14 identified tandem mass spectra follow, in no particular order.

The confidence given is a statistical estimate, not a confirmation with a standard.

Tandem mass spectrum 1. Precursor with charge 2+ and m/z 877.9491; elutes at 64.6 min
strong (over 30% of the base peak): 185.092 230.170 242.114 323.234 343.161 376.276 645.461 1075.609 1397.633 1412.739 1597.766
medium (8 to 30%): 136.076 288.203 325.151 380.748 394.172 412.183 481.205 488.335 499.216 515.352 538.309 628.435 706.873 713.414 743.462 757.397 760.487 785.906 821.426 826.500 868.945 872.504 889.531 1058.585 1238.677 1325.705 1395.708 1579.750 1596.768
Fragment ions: 376.276: y1+ | 645.461: y3+ | 760.487: y4+ | 889.531: y5+ | 1075.609: y6+ | 538.309: y6++ | 1238.677: y7+ | 1325.705: y8+ | 1412.739: y9+ | 706.873: y9++ | 757.397: y10++ | 785.906: y11++ | 821.426: y12++ | 185.092: b2+ | 242.114: b3+ | 343.161: b4+ | 515.352: y2-NH3+ | 628.435: y3-NH3+ | 743.462: y4-NH3+ | 872.504: y5-NH3+ | 1058.585: y6-NH3+ | 1395.708: y9-NH3+ | 325.151: b4-H2O+ | 412.183: b5-H2O+ | 499.216: b6-H2O+ | 868.945: precursor-H2O++ | 136.076: immonium Y | 230.170: tag ion
Best hit: [Acetyl]-AAGTSSYWEDLRK[TMT6plex] (high, 99%)
Modified residues: acetylation on the N-terminus and a TMT 6/10/11-plex tag on K13 | Monoisotopic mass: 1753.8838 Da | Explained intensity: 68% | Backbone bonds with an ion: 11 of 12 | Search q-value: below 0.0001 | Taxon: Homo sapiens

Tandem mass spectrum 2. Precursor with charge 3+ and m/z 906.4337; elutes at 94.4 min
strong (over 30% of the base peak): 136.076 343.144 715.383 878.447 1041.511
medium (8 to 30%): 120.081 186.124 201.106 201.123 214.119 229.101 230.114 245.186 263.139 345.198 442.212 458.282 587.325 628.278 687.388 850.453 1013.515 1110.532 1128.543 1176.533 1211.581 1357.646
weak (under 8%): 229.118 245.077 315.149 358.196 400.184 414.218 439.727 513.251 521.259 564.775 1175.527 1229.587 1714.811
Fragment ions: 245.186: y2+ | 345.198: b1+ | 458.282: b2+ | 587.325: b3+ | 715.383: b4+ | 878.447: b5+ | 1041.511: b6+ | 1128.543: b7+ | 1229.587: b8+ | 1357.646: b9+ | 1714.811: b12+ | 1110.532: b7-H2O+ | 1211.581: b8-H2O+ | 687.388: a4+ | 850.453: a5+ | 1013.515: a6+ | 186.124: internal-NV-CO | 201.106: internal-MP-CO | 201.123: internal-ID-CO | 214.119: internal-NV | 229.101: internal-MP | 229.118: internal-ID | 230.114: internal-TQ | 245.077: internal-DE | 343.144: internal-PMN | 400.184: internal-NVAD | 442.212: internal-PMNV | 513.251: internal-PMNVA | 628.278: internal-PMNVAD | 136.076: immonium Y
Best hit: [TMT6plex]-DIEQYYSTQIDEMPMNVADLI (high, 99%)
Modified residues: a TMT 6/10/11-plex tag on the N-terminus | Monoisotopic mass: 2716.2815 Da | Explained intensity: 89% | Backbone bonds with an ion: 11 of 20 | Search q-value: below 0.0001 | Taxon: Homo sapiens

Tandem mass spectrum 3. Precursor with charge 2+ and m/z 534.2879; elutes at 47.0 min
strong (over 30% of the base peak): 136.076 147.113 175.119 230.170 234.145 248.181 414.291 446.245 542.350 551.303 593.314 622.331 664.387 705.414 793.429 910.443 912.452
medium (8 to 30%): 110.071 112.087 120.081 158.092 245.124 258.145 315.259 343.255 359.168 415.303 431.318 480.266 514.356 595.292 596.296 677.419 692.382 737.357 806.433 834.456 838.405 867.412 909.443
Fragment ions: 175.119: y1+ | 622.331: y5+ | 737.357: y6+ | 446.245: b2+ | 593.314: b3+ | 692.382: b4+ | 158.092: y1-NH3+ | 245.124: y2-NH3+ | 359.168: y3-NH3+ | 664.387: a4+ | 112.087: immonium R-NH3 | 120.081: immonium F | 230.170: tag ion
Best hit: [TMT6plex]-TDFVNSR (high, 99%)
Modified residues: a TMT 6/10/11-plex tag on the N-terminus | Monoisotopic mass: 1066.5610 Da | Explained intensity: 37% | Backbone bonds with an ion: 5 of 6 | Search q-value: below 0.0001 | Taxon: Homo sapiens

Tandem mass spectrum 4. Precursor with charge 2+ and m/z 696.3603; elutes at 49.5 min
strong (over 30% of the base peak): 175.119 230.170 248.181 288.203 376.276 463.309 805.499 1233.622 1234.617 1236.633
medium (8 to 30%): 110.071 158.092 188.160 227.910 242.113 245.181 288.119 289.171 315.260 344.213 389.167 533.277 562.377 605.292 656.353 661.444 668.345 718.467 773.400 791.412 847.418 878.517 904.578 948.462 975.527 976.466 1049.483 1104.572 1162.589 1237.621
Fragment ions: 175.119: y1+ | 605.292: b3+ | 847.418: b5+ | 976.466: b6+ | 158.092: y1-NH3+ | 948.462: a6+ | 230.170: tag ion
Best hit: [TMT6plex]-C[Carbamidomethyl]QSLEEIQR (fairly high, 85%)
Modified residues: a TMT 6/10/11-plex tag on the N-terminus and carbamidomethylation on C1 | Monoisotopic mass: 1390.7078 Da | Explained intensity: 25% | Backbone bonds with an ion: 4 of 8 | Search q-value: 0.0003 | Taxon: Homo sapiens

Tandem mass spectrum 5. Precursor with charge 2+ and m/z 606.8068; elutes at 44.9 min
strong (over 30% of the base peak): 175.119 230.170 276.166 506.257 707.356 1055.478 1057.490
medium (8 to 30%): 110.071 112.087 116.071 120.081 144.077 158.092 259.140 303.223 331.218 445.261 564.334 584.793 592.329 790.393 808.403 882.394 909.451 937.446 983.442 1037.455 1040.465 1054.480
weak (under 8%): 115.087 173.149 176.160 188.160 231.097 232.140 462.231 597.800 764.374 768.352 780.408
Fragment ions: 175.119: y1+ | 276.166: y2+ | 506.257: y4+ | 768.352: y6+ | 882.394: y7+ | 331.218: b1+ | 445.261: b2+ | 592.329: b3+ | 707.356: b4+ | 808.403: b5+ | 937.446: b6+ | 158.092: y1-NH3+ | 259.140: y2-NH3+ | 790.393: b5-H2O+ | 303.223: a1+ | 564.334: a3+ | 780.408: a5+ | 909.451: a6+ | 597.800: precursor-H2O++ | 231.097: internal-TE | 112.087: immonium R-NH3 | 120.081: immonium F | 230.170: tag ion
Best hit: [TMT6plex]-TNFDTETR (high, 99%)
Modified residues: a TMT 6/10/11-plex tag on the N-terminus | Monoisotopic mass: 1211.5985 Da | Explained intensity: 74% | Backbone bonds with an ion: 7 of 7 | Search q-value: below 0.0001 | Taxon: Homo sapiens

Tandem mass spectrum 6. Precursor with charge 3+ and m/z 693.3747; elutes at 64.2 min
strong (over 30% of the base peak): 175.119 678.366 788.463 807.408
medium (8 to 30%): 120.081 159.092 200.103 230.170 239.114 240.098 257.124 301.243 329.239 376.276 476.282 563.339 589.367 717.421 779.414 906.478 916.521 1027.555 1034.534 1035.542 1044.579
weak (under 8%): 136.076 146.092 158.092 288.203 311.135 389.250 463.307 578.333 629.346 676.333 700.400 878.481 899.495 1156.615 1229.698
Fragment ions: 175.119: y1+ | 288.203: y2+ | 389.250: y3+ | 476.282: y4+ | 589.367: y5+ | 717.421: y6+ | 788.463: y7+ | 916.521: y8+ | 1044.579: y9+ | 329.239: b1+ | 563.339: b3+ | 678.366: b4+ | 807.408: b5+ | 906.478: b6+ | 1034.534: b7+ | 158.092: y1-NH3+ | 700.400: y6-NH3+ | 899.495: y8-NH3+ | 1027.555: y9-NH3+ | 301.243: a1+ | 779.414: a5+ | 878.481: a6+ | 200.103: internal-QA | 257.124: internal-QQ | 120.081: immonium F | 230.170: tag ion | 1035.542: b7+ isotope
Best hit: [TMT6plex]-VFSDEVQQQAQLSTIR (high, 99%)
Modified residues: a TMT 6/10/11-plex tag on the N-terminus | Monoisotopic mass: 2077.1007 Da | Explained intensity: 80% | Backbone bonds with an ion: 14 of 15 | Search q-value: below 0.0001 | Taxon: Homo sapiens

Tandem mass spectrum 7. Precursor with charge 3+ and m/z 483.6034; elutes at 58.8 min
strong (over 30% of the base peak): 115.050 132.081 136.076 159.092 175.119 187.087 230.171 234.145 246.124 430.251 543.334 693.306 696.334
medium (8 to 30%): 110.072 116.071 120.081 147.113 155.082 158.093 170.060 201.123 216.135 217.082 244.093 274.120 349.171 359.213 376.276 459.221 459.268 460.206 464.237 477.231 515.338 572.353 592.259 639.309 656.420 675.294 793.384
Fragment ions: 175.119: y1+ | 639.309: y5+ | 696.334: y6+ | 793.384: y7+ | 359.213: b1+ | 430.251: b2+ | 543.334: b3+ | 656.420: b4+ | 158.093: y1-NH3+ | 515.338: a3+ | 136.076: immonium Y | 230.171: tag ion
Best hit: [TMT6plex]-EAIIPGSVYDR (high, 99%)
Modified residues: a TMT 6/10/11-plex tag on the N-terminus | Monoisotopic mass: 1447.7874 Da | Explained intensity: 36% | Backbone bonds with an ion: 7 of 10 | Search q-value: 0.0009 | Taxon: Homo sapiens

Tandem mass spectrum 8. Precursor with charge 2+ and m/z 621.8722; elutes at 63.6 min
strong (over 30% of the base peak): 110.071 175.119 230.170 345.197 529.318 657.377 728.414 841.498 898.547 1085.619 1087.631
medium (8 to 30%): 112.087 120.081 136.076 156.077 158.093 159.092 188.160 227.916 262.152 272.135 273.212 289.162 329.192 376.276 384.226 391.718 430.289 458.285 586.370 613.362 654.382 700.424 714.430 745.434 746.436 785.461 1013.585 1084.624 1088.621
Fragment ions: 175.119: y1+ | 289.162: y2+ | 586.370: y5+ | 714.430: y6+ | 785.461: y7+ | 898.547: y8+ | 345.197: b1+ | 458.285: b2+ | 529.318: b3+ | 657.377: b4+ | 728.414: b5+ | 841.498: b6+ | 158.093: y1-NH3+ | 272.135: y2-NH3+ | 430.289: a2+ | 700.424: a5+ | 613.362: precursor-NH3++ | 384.226: internal-LAQA | 112.087: immonium R-NH3 | 230.170: tag ion
Best hit: [TMT6plex]-DLAQALINR (high, 99%)
Modified residues: a TMT 6/10/11-plex tag on the N-terminus | Monoisotopic mass: 1241.7295 Da | Explained intensity: 60% | Backbone bonds with an ion: 8 of 8 | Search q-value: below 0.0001 | Taxon: Homo sapiens

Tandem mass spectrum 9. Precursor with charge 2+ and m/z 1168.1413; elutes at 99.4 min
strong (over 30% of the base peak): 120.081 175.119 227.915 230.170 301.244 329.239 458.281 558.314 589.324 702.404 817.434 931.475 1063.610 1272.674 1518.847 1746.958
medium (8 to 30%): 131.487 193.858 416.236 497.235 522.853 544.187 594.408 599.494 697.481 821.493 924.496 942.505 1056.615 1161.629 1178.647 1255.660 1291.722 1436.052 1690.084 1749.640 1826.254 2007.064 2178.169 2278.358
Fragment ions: 175.119: y1+ | 821.493: y7+ | 1063.610: y9+ | 1178.647: y10+ | 1291.722: y11+ | 1518.847: y13+ | 1746.958: y15+ | 2007.064: y17+ | 329.239: b1+ | 458.281: b2+ | 589.324: b3+ | 702.404: b4+ | 817.434: b5+ | 931.475: b6+ | 1272.674: b9+ | 1161.629: y10-NH3+ | 1255.660: b9-NH3+ | 301.244: a1+ | 230.170: tag ion
Best hit: [TMT6plex]-VEMLDNLLDIEVAYSLLR (high, 99%)
Modified residues: a TMT 6/10/11-plex tag on the N-terminus | Monoisotopic mass: 2334.2708 Da | Explained intensity: 63% | Backbone bonds with an ion: 11 of 17 | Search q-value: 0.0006 | Taxon: Homo sapiens

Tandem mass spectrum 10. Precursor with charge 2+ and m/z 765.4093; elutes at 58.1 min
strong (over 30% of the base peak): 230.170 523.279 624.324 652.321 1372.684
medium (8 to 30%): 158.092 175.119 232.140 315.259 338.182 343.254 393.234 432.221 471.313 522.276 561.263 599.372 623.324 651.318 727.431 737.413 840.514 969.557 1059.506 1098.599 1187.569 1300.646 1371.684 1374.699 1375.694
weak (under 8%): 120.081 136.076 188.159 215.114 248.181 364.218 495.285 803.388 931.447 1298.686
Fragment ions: 175.119: y1+ | 232.140: y2+ | 432.221: y4+ | 561.263: y5+ | 803.388: y7+ | 931.447: y8+ | 1059.506: y9+ | 1187.569: y10+ | 343.254: b1+ | 471.313: b2+ | 599.372: b3+ | 727.431: b4+ | 840.514: b5+ | 969.557: b6+ | 1098.599: b7+ | 1298.686: b9+ | 158.092: y1-NH3+ | 215.114: y2-NH3+ | 315.259: a1+ | 230.170: tag ion
Best hit: [TMT6plex]-LQQQLEEAEGR (high, 99%)
Modified residues: a TMT 6/10/11-plex tag on the N-terminus | Monoisotopic mass: 1528.8048 Da | Explained intensity: 45% | Backbone bonds with an ion: 9 of 10 | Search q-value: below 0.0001 | Taxon: Homo sapiens

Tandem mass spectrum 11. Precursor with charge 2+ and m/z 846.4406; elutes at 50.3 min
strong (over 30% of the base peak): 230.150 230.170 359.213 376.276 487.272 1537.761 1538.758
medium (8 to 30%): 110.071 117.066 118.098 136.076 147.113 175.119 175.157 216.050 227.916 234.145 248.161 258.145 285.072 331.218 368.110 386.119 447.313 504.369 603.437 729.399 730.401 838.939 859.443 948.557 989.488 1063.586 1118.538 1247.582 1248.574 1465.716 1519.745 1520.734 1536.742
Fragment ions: 376.276: y1+ | 447.313: y2+ | 359.213: b1+ | 487.272: b2+ | 729.399: b4+ | 331.218: a1+ | 230.170: tag ion
Best hit: [TMT6plex]-EQLEEEEEAK[TMT6plex] (high, 99%)
Modified residues: a TMT 6/10/11-plex tag on the N-terminus and a TMT 6/10/11-plex tag on K10 | Monoisotopic mass: 1690.8667 Da | Explained intensity: 29% | Backbone bonds with an ion: 5 of 9 | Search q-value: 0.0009 | Taxon: Homo sapiens

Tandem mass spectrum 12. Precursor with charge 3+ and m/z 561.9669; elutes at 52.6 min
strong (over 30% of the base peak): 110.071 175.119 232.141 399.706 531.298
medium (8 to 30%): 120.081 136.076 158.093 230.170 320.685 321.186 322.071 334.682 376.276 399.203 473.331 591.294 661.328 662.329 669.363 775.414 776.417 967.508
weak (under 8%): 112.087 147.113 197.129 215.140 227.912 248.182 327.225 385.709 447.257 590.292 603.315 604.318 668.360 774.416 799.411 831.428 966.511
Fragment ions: 175.119: y1+ | 232.141: y2+ | 590.292: y6+ | 661.328: y7+ | 774.416: y8+ | 531.298: b3+ | 668.360: b4+ | 334.682: b4++ | 399.203: b5++ | 669.363: b11++ | 158.093: y1-NH3+ | 110.071: immonium H | 112.087: immonium R-NH3 | 230.170: tag ion
Best hit: [TMT6plex]-VSDHEILAGSVDGR (high, 99%)
Modified residues: a TMT 6/10/11-plex tag on the N-terminus | Monoisotopic mass: 1682.8791 Da | Explained intensity: 57% | Backbone bonds with an ion: 9 of 13 | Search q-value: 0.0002 | Taxon: Homo sapiens

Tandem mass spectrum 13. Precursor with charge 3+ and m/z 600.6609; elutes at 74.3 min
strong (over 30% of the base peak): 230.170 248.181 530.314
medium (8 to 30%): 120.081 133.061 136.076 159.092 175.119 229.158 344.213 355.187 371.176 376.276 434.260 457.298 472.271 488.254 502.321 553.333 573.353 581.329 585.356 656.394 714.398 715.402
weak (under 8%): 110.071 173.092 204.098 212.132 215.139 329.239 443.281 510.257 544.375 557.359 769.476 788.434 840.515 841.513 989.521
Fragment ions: 175.119: y1+ | 344.213: b2+ | 457.298: b3+ | 585.356: b4+ | 714.398: b5+ | 557.359: a4+ | 230.170: tag ion
Best hit: [TMT6plex]-GGLQEVAEQLELER (fairly high, 90%)
Modified residues: a TMT 6/10/11-plex tag on the N-terminus | Monoisotopic mass: 1798.9628 Da | Explained intensity: 19% | Backbone bonds with an ion: 5 of 13 | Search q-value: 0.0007 | Taxon: Homo sapiens

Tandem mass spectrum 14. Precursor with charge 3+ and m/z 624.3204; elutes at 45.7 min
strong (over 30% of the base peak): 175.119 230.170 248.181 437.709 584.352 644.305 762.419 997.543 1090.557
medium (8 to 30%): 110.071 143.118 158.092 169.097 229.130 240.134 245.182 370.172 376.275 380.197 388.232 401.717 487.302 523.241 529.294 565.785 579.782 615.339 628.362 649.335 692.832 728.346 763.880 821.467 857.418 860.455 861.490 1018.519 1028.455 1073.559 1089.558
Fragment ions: 175.119: y1+ | 487.302: y5+ | 584.352: y6+ | 997.543: y11+ | 380.197: b4++ | 437.709: b5++ | 523.241: b8++ | 579.782: b9++ | 644.305: b10++ | 692.832: b11++ | 728.346: b12++ | 158.092: y1-NH3+ | 229.130: y2-NH3+ | 1028.455: b8-NH3+ | 169.097: internal-PA | 240.134: internal-PAA | 230.170: tag ion
Best hit: [TMT6plex]-DREEDGGGLEPAAVAR (high, 99%)
Modified residues: a TMT 6/10/11-plex tag on the N-terminus | Monoisotopic mass: 1869.9384 Da | Explained intensity: 55% | Backbone bonds with an ion: 8 of 15 | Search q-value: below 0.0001 | Taxon: Homo sapiens

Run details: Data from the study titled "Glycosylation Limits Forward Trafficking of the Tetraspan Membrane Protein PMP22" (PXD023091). The analysed material came from Homo sapiens. The sample: strain: HEK293; material: cell lysate; treatment: anti-myc co-immunoprecipitation (PMP22 bait); extract: anti-myc immunoprecipitate; method: TMT 6-plex, MudPIT LC-MS/MS. Peptides were generated by digestion with trypsin. Spectra were acquired by HCD fragmentation.